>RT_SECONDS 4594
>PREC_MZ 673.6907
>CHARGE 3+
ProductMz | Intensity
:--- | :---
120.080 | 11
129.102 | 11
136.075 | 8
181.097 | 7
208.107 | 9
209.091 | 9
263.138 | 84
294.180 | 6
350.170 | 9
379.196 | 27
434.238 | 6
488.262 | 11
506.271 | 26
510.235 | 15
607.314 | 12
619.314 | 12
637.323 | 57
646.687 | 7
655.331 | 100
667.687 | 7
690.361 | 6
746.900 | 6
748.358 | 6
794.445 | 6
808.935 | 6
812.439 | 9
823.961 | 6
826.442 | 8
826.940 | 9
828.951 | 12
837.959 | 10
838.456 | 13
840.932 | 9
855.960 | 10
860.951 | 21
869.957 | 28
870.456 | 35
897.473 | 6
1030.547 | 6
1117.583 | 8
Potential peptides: {"QPLGMISLM(ox)KRPPGFSPF": "90%"}
Modified residues: oxidation on M9; Formula: C93H147N23O23S2; Theoretical neutral mass: 2018.0482 Da; Error: +1.0 ppm; Cleavages seen: 7 of 17; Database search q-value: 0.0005; Neutral mass: 2018.050 Da; Order taken from the database: Q1-P2, G4-M5, S7-R11, P12-F15, P17-F18
Ions assigned:
263.14  y_2
350.17  y_3
748.36  y_7
690.36  y_12 2+
746.90  y_13 2+
840.93  y_15 2+
897.47  y_16 2+
808.94  y_15-CH4SO 2+
208.11  b_2-H2O
209.09  b_2-NH3
379.20  b_4-NH3
510.24  b_5-NH3
826.44  b_15-H2O 2+
826.94  b_15-NH3 2+
869.96  b_16-H2O 2+
870.46  b_16-NH3 2+
667.69  precursor-H2O 3+
120.08  imm. F

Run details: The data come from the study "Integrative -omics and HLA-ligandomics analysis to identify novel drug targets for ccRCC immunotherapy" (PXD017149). In terms of species, the sample is from Homo sapiens. Sample details: material: tumor tissue; clinical group: clear cell renal cell carcinoma; extract: HLA class II peptides (Tü39 and L243 immunoprecipitation). The peptides went into the measurement without being digested by a protease. Instrument used: LTQ Orbitrap. Fragmentation used: HCD.